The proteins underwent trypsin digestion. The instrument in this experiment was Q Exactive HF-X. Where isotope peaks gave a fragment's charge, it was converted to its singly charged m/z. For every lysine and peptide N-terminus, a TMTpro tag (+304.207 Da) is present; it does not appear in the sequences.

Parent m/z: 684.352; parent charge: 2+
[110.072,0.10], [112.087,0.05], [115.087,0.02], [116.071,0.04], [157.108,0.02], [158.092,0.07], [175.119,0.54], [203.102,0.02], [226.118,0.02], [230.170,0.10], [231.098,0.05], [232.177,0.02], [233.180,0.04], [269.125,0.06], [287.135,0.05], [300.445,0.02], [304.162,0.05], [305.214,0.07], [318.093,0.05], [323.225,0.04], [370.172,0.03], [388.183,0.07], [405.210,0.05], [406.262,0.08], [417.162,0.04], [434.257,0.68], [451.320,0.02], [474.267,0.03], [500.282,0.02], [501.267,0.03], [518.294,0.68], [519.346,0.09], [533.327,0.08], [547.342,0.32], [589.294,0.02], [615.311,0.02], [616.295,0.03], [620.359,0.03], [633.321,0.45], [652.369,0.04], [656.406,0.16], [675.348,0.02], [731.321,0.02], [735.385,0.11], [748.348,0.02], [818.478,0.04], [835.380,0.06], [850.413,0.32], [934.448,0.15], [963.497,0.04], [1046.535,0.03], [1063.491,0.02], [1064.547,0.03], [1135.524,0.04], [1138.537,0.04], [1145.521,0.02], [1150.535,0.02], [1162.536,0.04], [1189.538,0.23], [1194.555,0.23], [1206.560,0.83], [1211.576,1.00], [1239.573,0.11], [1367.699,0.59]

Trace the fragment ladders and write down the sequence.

Precursor at m/z 684.352 and 2+, hence neutral mass 1366.689 Da.

With water plus a proton (19.018) as the starting point, the y ladder from the C-terminus reads:
y1 175.119: +156.101 = R
y2 304.162: +129.043 = E
y3 405.210: +101.048 = T
y4 518.294: +113.084 = L/I
y5 633.321: +115.027 = D
y6 748.348: +115.027 = D
y7 835.380: +87.032 = S
y8 934.448: +99.068 = V
From the end of the y ladder to the whole peptide (MH+): 433.25 = possibly E, after taking off the terminal +304.21

The b ions, taken from the N-terminus, build up from a proton (1.007):
b1 434.257: +433.250 = possibly E, after taking off the terminal +304.21
b2 533.327: +99.070 = V
b3 620.359: +87.032 = S
b4 735.385: +115.026 = D
b5 850.413: +115.028 = D
b6 963.497: +113.084 = L/I
b7 1064.547: +101.050 = T
Last b ion to MH+ minus water: 285.14 = a gap that fits E + R, or V + W (order open)

Sequence with mass gaps: [433.250]VSDDLTER. I and L are not distinguished.

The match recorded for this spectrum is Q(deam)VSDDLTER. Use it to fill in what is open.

433.250 = (tmtpro)-Q(deam) (calculated 433.250)
Its calculated mass is 1366.690 Da, and the precursor gives 1366.689.

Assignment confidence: 0.99
Peak annotations: y4 at 518.294 | b1 at 434.257 | parent at 1367.699 | y1 at 175.119 | y5 at 633.321 | b5 at 850.413 | y8 at 934.448 | b4 at 735.385 | a1 at 406.262 | b2 at 533.327 | y1-NH3 at 158.092 | tag ion at 305.214 | y3-NH3 at 388.183 | y7 at 835.380 | y3 at 405.210 | Imm-R-NH3 at 112.087 | y2-NH3 at 287.135 | y2 at 304.162 | int SDD at 318.093 | int TE at 231.098 | b6 at 963.497 | int VSDD at 417.162 | b7-H2O at 1046.535 | y4-NH3 at 501.267 | b7 at 1064.547 | b3 at 620.359 | y5-NH3 at 616.295 | y6 at 748.348 | y4-H2O at 500.282 | parent-H2O(2+) at 675.348 | y1-H2O at 157.108 | y6-NH3 at 731.321 | int TE-CO at 203.102 | y5-H2O at 615.311